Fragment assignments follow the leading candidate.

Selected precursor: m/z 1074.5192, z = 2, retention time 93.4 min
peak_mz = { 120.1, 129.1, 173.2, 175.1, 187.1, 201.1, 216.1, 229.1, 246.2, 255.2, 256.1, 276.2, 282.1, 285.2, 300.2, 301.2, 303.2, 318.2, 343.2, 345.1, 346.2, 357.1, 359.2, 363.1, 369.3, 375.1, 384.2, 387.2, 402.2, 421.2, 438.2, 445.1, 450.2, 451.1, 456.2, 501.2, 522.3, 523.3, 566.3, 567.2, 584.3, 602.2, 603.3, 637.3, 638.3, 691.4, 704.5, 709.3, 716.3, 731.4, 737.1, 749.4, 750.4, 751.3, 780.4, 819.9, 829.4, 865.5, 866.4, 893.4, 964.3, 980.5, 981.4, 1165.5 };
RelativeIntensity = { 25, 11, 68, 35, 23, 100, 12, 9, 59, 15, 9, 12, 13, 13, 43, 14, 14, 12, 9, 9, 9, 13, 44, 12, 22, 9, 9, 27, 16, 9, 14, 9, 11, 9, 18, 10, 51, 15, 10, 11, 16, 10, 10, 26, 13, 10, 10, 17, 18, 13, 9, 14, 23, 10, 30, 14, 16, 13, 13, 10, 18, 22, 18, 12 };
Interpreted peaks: y1 at 175.1, y2 at 246.2, y3 at 359.2, y4 at 522.3, y5 at 637.3, y6 at 750.4, y7 at 865.5, y8 at 980.5, y10 at 1165.5, b2 at 201.1, b3 at 300.2, b4 at 387.2, b6 at 602.2, b7 at 749.4, y2-NH3 at 229.1, b3-H2O at 282.1, b4-H2O at 369.3, b5-H2O at 456.2, b6-H2O at 584.3, b7-H2O at 731.4, a2 at 173.2, immonium F at 120.1, y4 isotope at 523.3, y5 isotope at 638.3, y6 isotope at 751.3
Call: SIVSSQFSFGQDDLDYIAR (99%)
Monoisotopic mass: 2147.0171 Da; Cleavages seen: 14 of 18; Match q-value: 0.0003; Observed mass: 2147.024 Da; Order not fixed by the main ion series: S1-I2, S5-Q6, S8-F9, G10-Q11

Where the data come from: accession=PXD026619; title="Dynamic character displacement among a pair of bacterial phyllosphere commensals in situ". The study covers Rhizobium sp. Leaf68 and Sphingomonas sp. Leaf257. Digestion enzyme: trypsin. How were the spectra acquired? On Orbitrap Fusion, using HCD. Fragment m/z values are accurate only to about 0.5.